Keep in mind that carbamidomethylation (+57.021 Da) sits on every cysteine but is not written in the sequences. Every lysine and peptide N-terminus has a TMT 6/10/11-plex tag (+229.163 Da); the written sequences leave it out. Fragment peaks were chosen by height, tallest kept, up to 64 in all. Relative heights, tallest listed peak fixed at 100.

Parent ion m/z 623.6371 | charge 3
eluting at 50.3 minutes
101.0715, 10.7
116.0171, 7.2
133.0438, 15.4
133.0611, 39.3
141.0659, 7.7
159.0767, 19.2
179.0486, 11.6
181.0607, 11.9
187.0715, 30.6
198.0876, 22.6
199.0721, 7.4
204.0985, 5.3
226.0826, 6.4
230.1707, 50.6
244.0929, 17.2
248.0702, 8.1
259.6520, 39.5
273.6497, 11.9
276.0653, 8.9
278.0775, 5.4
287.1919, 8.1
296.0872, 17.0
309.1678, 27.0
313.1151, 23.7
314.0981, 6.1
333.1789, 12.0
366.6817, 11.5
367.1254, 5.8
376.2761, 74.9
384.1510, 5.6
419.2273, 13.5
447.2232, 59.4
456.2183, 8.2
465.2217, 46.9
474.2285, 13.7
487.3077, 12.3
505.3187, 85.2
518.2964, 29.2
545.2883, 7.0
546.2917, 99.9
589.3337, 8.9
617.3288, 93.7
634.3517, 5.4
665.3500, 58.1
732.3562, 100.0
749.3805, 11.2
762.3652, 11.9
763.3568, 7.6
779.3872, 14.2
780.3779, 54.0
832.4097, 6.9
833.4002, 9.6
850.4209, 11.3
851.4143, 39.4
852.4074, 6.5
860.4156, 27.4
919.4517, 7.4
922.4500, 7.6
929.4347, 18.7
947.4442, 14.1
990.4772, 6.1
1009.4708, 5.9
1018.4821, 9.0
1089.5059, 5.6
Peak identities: 101.0715: immonium Q; 133.0438: immonium C(cam); 141.0659: internal SA-18; 159.0767: internal SA; 187.0715: internal AD; 230.1707: whole tag; 244.0929: internal DQ; 248.0702: internal N[Deamidated]C-28; 276.0653: internal N[Deamidated]C; 287.1919: b1; 333.1789: y3^2; 376.2761: y1; 419.2273: a2; 447.2232: b2; 487.3077: y2-18; 505.3187: y2; 518.2964: a3; 546.2917: b3; 589.3337: a4; 617.3288: b4; 665.3500: y3; 732.3562: b5; 762.3652: y4-18; 763.3568: y4-17; 780.3779: y4; 833.4002: y5-18; 851.4143: y5; 860.4156: b6; 919.4517: a7; 922.4500: y6; 929.4347: b7-18; 947.4442: b7; 1018.4821: b8
Assignment: GCVADQSAAN[Deamidated]CEK - secure, 99%
Mods: deamidation on N10
Formula: C69[13C]8H127N19[15N]2O28S2
Theoretical neutral mass: 1867.8810 Da
Backbone bonds with an ion: 12 of 12
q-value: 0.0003
Protein: Albumin (ALB, P49064)
Protein's organism: Felis catus
Measured neutral mass: 1867.889 Da

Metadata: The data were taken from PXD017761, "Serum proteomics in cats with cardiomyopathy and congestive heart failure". Material from Felis catus was analysed. The sample: material: serum. Protein cleavage by trypsin. Instrument: Q Exactive.